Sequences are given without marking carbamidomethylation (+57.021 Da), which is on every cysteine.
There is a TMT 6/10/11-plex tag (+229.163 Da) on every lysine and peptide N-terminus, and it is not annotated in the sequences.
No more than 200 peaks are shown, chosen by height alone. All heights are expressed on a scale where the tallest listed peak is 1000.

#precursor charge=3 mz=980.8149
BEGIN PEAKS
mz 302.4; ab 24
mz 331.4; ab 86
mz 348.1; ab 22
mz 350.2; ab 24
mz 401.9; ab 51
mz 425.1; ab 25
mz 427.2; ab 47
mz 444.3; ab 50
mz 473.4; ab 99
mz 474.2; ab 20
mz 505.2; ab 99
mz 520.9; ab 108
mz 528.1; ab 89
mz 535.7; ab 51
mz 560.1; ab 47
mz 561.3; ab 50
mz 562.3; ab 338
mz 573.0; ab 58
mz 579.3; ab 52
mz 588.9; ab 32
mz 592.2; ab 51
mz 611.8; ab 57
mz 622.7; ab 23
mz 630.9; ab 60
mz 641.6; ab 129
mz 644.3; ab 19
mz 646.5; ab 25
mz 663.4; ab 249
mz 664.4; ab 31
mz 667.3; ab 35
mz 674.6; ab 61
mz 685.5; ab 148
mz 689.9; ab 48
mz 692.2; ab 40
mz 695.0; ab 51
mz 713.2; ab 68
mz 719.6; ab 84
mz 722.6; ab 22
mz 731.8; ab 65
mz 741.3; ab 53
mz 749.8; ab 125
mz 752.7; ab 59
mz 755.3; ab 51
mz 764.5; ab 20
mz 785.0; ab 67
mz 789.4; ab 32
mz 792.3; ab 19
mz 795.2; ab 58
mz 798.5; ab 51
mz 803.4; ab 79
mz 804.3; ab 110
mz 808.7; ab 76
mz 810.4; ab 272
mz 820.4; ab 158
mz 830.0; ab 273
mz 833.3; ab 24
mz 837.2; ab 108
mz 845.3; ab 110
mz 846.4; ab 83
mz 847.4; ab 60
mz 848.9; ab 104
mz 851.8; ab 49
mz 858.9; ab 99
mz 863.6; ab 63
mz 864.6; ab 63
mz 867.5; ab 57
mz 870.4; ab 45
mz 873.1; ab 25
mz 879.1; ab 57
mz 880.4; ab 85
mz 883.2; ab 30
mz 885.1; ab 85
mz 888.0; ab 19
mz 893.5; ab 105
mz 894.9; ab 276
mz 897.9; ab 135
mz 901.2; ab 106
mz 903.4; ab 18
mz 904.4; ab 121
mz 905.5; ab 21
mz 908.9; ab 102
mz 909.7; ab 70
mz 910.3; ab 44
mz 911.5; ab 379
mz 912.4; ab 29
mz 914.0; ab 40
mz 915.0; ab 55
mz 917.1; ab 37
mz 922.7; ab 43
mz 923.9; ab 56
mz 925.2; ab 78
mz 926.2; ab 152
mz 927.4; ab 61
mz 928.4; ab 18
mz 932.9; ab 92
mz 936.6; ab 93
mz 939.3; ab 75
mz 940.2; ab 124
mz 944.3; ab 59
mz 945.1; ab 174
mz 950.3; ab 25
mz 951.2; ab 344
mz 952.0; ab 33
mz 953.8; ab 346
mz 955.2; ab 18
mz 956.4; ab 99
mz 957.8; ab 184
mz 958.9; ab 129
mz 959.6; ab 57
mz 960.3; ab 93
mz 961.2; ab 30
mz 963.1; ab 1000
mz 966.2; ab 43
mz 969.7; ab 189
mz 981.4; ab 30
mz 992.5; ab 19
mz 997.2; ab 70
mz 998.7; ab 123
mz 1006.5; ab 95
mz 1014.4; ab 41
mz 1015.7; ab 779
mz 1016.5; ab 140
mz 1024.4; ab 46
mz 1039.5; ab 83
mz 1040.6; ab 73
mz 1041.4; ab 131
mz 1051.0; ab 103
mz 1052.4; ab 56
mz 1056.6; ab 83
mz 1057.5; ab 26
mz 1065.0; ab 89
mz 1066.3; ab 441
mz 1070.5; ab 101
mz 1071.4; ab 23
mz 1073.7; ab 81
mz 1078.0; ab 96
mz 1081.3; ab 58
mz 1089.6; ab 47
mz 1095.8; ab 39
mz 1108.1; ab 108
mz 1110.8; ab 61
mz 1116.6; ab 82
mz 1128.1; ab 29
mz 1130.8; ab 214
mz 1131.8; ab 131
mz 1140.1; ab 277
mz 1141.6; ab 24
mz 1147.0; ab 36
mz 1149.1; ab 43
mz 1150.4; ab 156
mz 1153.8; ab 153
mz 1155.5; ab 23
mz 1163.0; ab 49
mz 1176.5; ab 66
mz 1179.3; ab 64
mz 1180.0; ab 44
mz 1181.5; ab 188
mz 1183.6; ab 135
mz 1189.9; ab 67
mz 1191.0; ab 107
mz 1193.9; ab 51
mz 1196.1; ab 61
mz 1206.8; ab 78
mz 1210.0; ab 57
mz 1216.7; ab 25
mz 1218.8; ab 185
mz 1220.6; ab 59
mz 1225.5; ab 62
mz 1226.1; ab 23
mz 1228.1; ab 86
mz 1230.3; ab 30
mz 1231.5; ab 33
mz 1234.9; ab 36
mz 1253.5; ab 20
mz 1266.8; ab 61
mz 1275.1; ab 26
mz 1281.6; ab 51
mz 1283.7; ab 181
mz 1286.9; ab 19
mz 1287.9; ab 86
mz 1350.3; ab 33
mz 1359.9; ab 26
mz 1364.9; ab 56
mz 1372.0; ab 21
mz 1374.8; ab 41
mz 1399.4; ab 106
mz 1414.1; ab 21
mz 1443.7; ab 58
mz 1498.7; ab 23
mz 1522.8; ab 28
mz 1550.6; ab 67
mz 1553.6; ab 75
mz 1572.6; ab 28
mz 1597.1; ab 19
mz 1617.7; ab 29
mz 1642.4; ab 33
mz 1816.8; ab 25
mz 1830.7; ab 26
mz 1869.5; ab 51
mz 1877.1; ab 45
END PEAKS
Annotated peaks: y3 (562.3); y4 (663.4); y5 (810.4); y6 (911.5); y7 2+ (520.9); b3 (579.3); b6 (969.7); b7 (1070.5); b8 (1183.6); b10 2+ (685.5); b11 2+ (749.8); b12 2+ (830.0); b14 2+ (951.2); b15 2+ (1015.7); b16 2+ (1066.3); b19 2+ (1218.8); y6-H2O (893.5); y16-H2O 2+ (1051.0); b15-H2O 2+ (1006.5); b17-H2O 2+ (1130.8); y4 M+1 (664.4); y6 M+1 (912.4); b7 M+1 (1071.4)
Match: VIHNEFTLGEECELETM[+15.9949]TGEK
Assignment confidence: 0.99
Modifications: oxidation on M17
Calculated mass: 2939.4298 Da
Error: -2.4 ppm
Explained intensity: 27%
Backbone bonds with an ion: 13 of 20
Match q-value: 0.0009
From protein: Fatty acid-binding protein, liver (Fabp1, P02692)
Organism: Rattus norvegicus
Residues whose order the peaks leave open: V1-H3, N4-F6, G9-E10, E13-L14, E20-K21

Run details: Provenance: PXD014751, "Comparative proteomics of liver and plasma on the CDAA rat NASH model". Source species: Rattus norvegicus. The sample: strain: Han Wistar (RjHan:WI); time: 12 weeks on diet; diet: CDAA and CSAA animals mixed in one TMT plex. Digestion enzyme: trypsin. Spectra from Orbitrap Fusion Lumos, fragmentation method CID. The fragment scans are low resolution (about ±0.5 m/z).